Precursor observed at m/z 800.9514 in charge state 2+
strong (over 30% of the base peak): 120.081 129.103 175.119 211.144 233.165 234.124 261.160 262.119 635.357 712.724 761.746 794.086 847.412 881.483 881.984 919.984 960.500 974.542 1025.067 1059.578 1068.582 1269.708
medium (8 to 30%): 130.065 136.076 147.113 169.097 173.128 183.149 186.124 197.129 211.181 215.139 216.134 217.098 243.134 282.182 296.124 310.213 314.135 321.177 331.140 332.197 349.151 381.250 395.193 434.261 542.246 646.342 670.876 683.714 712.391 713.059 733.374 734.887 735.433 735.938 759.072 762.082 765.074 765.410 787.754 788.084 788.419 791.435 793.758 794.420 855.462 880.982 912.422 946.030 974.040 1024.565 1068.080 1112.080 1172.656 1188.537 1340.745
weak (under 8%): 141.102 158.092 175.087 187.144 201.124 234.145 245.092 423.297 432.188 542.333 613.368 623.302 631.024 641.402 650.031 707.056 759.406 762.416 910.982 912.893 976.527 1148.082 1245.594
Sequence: IFAPLVINSPDLSSK [0.99]
Modified residues: none; Molecular formula: C74H121N17O22; Intensity explained: 34%; Source protein: Transcription factor Jra (Jra, P18289); Protein's organism: Drosophila melanogaster; Measured neutral mass: 1599.888 Da
Fragment assignments: 120.081 -> immonium F, 129.103 -> y(1)-H2O, 147.113 -> y(1), 216.134 -> y(2)-H2O, 233.165 -> a(2), 234.145 -> y(2), 261.160 -> b(2), 282.182 -> int(APL), 310.213 -> int(PLV), 321.177 -> y(3), 332.197 -> b(3), 381.250 -> int(APLV), 423.297 -> int(PLVI), 434.261 -> y(4), 542.333 -> b(5), 635.357 -> y(12)^2, 641.402 -> b(6), 646.342 -> y(6), 670.876 -> y(13)^2, 733.374 -> y(7), 847.412 -> y(8), 960.500 -> y(9), 1059.578 -> y(10), 1172.656 -> y(11), 1269.708 -> y(12), 1340.745 -> y(13)

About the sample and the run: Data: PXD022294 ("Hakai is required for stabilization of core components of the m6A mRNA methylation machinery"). Source organism: Drosophila melanogaster. Conditions of this sample: strain: S2R+; material: cells; genotype: control knockdown (lacZ dsRNA). The protease here was trypsin. Measured on Q Exactive Plus (HCD).